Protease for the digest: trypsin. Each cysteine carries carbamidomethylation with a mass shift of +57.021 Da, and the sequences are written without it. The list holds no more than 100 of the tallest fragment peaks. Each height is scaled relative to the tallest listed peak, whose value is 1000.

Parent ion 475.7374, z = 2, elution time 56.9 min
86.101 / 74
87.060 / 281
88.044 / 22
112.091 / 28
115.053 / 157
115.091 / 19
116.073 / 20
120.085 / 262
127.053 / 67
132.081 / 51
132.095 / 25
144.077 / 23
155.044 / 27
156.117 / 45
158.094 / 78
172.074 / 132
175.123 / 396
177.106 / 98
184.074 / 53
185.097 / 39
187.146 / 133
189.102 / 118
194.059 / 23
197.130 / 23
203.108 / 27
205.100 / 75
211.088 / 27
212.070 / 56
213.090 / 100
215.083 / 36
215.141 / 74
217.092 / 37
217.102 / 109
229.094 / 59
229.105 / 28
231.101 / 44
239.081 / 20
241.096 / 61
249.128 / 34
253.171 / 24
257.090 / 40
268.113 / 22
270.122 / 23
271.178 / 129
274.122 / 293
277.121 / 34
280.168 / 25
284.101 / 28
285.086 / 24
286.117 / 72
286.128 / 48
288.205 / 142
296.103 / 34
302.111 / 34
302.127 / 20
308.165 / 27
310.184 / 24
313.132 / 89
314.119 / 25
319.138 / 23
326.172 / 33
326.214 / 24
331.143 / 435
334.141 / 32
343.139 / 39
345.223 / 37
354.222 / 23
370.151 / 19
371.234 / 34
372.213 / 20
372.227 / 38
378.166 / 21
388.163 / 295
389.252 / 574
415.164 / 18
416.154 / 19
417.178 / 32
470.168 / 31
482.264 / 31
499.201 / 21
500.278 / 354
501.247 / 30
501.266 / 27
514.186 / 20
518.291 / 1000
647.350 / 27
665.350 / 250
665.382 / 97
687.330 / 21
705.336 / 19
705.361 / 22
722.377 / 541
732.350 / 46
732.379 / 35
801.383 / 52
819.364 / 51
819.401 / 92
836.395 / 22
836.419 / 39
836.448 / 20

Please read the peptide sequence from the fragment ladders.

The 2+ precursor at m/z 475.7374 corresponds to a neutral mass of 949.460 Da.

y ladder, read from the C-terminal end, beginning with water plus a proton (19.018):
y2 288.205: +269.187 = a mass that would fit L/I + R
y3 389.252: +101.047 = T
y4 518.291: +129.039 = E
y5 665.350: +147.059 = F
y6 722.377: +57.027 = G
y7 836.419: +114.042 = N
Remainder from the last y ion to MH+: 114.05 = tentatively N, or G + G

The b series is read from the N-terminus and starts from a proton (1.007):
b(n) 229.094: +228.087 = a mass that would fit M + P, or N + N
b(n) 286.117: +57.023 = G

Combined: <gap 114.05>NGFET<gap 269.187>. These steps give only the mass of each gap.

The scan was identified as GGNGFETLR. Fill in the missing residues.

The gap of 114.05 is GG, calculated 114.043.
The gap of 269.187 is LR, calculated 269.185.
Whole peptide: calculated 949.462 Da, measured 949.460.

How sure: 99%
Annotation: y2 +LR 288.21; y3 +T 389.25; y4 +E 518.29; y5 +F 665.35; y6 +G 722.38; y7 +N 836.42; b3 +GGN 229.09; b4 +G 286.12; y1-NH3 158.09; y2-NH3 271.18; y3-H2O 371.23; y3-NH3 372.23; y4-H2O 500.28; y4-NH3 501.27; y5-H2O 647.35; y6-NH3 705.36; y7-NH3 819.40; b3-NH3 212.07; b5-NH3 416.15; internal-NGF 319.14; internal-GFE 334.14; internal-FET 378.17